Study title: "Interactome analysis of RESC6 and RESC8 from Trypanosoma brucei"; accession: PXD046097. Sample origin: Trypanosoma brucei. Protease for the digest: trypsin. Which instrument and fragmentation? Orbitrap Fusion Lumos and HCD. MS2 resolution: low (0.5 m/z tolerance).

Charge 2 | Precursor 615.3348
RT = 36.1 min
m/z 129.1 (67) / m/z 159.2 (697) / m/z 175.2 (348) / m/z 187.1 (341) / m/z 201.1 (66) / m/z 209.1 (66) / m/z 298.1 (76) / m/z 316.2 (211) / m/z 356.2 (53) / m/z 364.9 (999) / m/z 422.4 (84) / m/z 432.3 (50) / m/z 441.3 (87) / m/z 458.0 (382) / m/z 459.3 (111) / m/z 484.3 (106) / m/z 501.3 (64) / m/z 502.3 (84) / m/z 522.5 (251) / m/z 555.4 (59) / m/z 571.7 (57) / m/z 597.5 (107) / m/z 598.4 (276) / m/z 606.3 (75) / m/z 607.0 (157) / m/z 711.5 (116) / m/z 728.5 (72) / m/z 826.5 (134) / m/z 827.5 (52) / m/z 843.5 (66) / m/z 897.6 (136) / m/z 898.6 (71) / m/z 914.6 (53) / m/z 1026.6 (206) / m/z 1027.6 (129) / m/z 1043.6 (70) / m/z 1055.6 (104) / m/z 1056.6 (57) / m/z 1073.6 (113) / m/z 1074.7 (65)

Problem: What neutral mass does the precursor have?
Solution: In daltons, 1228.655, from (m/z − 1.00728) × 2.

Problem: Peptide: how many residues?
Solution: Residue count: 11.

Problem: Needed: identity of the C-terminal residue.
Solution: Arginine (R)

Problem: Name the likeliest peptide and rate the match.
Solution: MPSADVIELVR - high, 99%

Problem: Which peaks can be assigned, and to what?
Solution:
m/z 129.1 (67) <unassigned> / m/z 159.2 (697) <unassigned> / m/z 175.2 (348) <y1> / m/z 187.1 (341) <unassigned> / m/z 201.1 (66) <a2> / m/z 209.1 (66) <unassigned> / m/z 298.1 (76) <b3-H2O> / m/z 316.2 (211) <b3> / m/z 356.2 (53) <unassigned> / m/z 364.9 (999) <y6(2+)> / m/z 422.4 (84) <y7(2+)> / m/z 432.3 (50) <unassigned> / m/z 441.3 (87) <unassigned> / m/z 458.0 (382) <y8(2+)> / m/z 459.3 (111) <unassigned> / m/z 484.3 (106) <b5-H2O> / m/z 501.3 (64) <y9(2+)> / m/z 502.3 (84) <b5> / m/z 522.5 (251) <unassigned> / m/z 555.4 (59) <unassigned> / m/z 571.7 (57) <unassigned> / m/z 597.5 (107) <unassigned> / m/z 598.4 (276) <unassigned> / m/z 606.3 (75) <precursor-H2O(2+)> / m/z 607.0 (157) <unassigned> / m/z 711.5 (116) <y6-NH3> / m/z 728.5 (72) <y6> / m/z 826.5 (134) <y7-NH3> / m/z 827.5 (52) <y7-NH3 13C> / m/z 843.5 (66) <unassigned> / m/z 897.6 (136) <y8-NH3> / m/z 898.6 (71) <y8-NH3 13C> / m/z 914.6 (53) <y8> / m/z 1026.6 (206) <unassigned> / m/z 1027.6 (129) <unassigned> / m/z 1043.6 (70) <unassigned> / m/z 1055.6 (104) <b10> / m/z 1056.6 (57) <b10 13C> / m/z 1073.6 (113) <unassigned> / m/z 1074.7 (65) <unassigned>

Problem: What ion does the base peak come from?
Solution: m/z 364.9 is y6(2+): the last 6 residues (VIELVR), charge 2+.

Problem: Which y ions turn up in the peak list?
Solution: y1, y6, y7, y8 and y9.

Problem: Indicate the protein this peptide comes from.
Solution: Phosphatase, putative (Tb11.01.5450, Q382E9), residues 216 to 226.

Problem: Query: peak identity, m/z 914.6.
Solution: The peak at m/z 914.6 is y8: the last 8 residues (ADVIELVR), charge 1+.